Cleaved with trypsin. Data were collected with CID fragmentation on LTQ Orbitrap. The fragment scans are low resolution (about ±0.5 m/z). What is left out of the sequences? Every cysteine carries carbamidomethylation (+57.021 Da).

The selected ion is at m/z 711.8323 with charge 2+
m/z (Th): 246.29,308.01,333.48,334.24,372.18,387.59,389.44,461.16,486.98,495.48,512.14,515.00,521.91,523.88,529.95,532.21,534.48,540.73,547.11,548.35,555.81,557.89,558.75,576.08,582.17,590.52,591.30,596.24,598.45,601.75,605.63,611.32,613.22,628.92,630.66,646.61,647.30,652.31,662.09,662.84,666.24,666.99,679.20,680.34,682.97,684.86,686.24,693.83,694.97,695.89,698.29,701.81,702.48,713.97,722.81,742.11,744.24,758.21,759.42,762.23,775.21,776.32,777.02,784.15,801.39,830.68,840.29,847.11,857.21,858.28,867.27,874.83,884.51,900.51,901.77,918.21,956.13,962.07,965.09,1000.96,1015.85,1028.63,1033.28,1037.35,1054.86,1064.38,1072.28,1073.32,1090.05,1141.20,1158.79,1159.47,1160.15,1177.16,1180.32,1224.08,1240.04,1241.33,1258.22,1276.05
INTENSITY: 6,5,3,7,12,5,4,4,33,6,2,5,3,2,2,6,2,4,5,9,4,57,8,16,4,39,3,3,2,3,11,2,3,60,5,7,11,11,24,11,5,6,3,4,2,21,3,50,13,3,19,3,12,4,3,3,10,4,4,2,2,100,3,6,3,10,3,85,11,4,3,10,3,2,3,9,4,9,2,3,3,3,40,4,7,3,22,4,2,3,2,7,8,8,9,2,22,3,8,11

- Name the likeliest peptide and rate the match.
  EIM(+15.99)DAANNSGASVK (99%)

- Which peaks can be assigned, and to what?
  372.18 [b3-H2O+]; 461.16 [y5+]; 486.98 [b4-H2O+]; 548.35 [y6+]; 557.89 [b5-H2O+]; 558.75 [b5-H2O+ 13C]; 576.08 [b5+]; 590.52 [y12++]; 628.92 [b6-H2O+]; 647.30 [b6+ or y13++]; 662.09 [y7+]; 702.48 [prec-H2O++]; 744.24 [b7-NH3+]; 758.21 [y8-H2O+]; 776.32 [y8+]; 847.11 [y9+]; 857.21 [b8-H2O+]; 918.21 [y10+]; 962.07 [b9+]; 1033.28 [y11+]; 1072.28 [b11-H2O+]; 1180.32 [y12+]

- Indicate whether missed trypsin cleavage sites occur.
  No missed cleavages.

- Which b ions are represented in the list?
  b5 and b9.

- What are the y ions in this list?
  y5, y6, y7, y8, y9, y10, y11 and y12.

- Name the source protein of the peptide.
  Small ribosomal subunit protein uS7 (rpsG, A0A2T5IPA7), residues 123 to 136.